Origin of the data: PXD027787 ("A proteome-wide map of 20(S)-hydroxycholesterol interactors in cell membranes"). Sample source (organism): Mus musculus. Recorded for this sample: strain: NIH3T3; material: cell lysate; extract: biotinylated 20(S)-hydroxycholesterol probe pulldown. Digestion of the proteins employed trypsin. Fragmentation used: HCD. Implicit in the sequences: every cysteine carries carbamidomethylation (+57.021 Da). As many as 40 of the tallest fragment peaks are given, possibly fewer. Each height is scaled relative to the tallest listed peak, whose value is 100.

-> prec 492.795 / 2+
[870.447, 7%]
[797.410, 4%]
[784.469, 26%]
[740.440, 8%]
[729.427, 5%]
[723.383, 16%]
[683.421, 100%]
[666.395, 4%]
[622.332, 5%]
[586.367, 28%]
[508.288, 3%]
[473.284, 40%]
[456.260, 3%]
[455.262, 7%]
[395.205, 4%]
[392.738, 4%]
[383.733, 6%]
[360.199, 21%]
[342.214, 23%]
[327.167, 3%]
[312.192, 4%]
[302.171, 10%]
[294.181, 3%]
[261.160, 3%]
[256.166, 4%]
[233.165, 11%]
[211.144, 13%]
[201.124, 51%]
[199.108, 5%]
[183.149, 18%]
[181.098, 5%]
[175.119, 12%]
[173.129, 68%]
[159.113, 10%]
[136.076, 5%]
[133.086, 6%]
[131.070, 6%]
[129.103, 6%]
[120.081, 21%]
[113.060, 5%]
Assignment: SLTPLLGQR (confidence 99%)
Theoretical neutral mass: 983.5764 Da
Cleavages seen: 6 of 8
Source protein: Epoxide hydrolase 1 (Ephx1, Q9D379)
Position in protein: 259-267
Measured neutral mass: 983.575 Da
Termini: one end was not made by the enzyme
Order not shown by the fragments: S1-L2, G7-Q8
Fragment assignments:
ion	m/z
y1 +R	175.119
y3 +GQ	360.199
y4 +L	473.284
y5 +L	586.367
y6 +P	683.421
y6^2	342.214
y7 +T	784.469
y7^2	392.738
b2 +SL	201.124
b3 +T	302.171
y4-NH3	456.260
y6-NH3	666.395
y7-H2O^2	383.733
a2	173.129
internal-TP-H2O	181.098
internal-PL-CO	183.149
internal-TP	199.108
internal-PL	211.144
internal-LTP-H2O	294.181
internal-LTP	312.192